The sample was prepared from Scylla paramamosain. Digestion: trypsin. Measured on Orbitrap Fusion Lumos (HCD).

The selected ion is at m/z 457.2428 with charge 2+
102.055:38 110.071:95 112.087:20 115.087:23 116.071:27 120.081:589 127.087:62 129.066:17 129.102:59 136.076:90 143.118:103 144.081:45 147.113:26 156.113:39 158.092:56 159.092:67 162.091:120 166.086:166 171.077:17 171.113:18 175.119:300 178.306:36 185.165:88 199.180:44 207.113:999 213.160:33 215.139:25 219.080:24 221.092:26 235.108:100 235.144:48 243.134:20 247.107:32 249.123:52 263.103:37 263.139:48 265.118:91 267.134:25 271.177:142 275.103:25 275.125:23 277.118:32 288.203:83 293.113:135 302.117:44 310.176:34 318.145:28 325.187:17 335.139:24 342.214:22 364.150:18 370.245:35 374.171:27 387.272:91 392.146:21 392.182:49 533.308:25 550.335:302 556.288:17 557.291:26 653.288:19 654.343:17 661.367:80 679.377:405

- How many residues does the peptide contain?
  Residue count: 7.

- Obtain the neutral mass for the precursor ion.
  912.471 Da, where the mass equals 2 times (m/z − 1.00728).

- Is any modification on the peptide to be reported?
  Modifications to report: none.

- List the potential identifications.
  1) SFEYVIR	almost certain

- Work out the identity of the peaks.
  207.11 a2
120.08 F immonium
679.38 y5
550.34 y4
175.12 y1
271.18 y2-NH3
293.11 int(EY)
235.11 b2
265.12 int(EY-CO)
387.27 y3
136.08 Y immonium
185.17 int(VI-CO)
288.20 y2
661.37 y5-H2O
158.09 y1-NH3
249.12 int(FE-CO)
392.18 int(EYV)
235.14 int(YV-CO)
263.14 int(YV)
102.06 E immonium
370.25 y3-NH3
213.16 int(VI)
277.12 int(FE)
374.17 int(EYV-H2O)
533.31 y4-NH3
275.10 int(EY-H2O)
112.09 R-NH3 immonium
364.15 b3

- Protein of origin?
  Calponin-homology (CH) domain-containing protein (O3P69_019218, A0AAW0SWZ8), residues 696 to 702.

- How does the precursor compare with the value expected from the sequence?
  The computed m/z is 457.2425; the error is therefore +0.6 ppm.

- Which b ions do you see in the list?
  b2 and b3.

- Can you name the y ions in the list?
  y1, y2, y3, y4 and y5.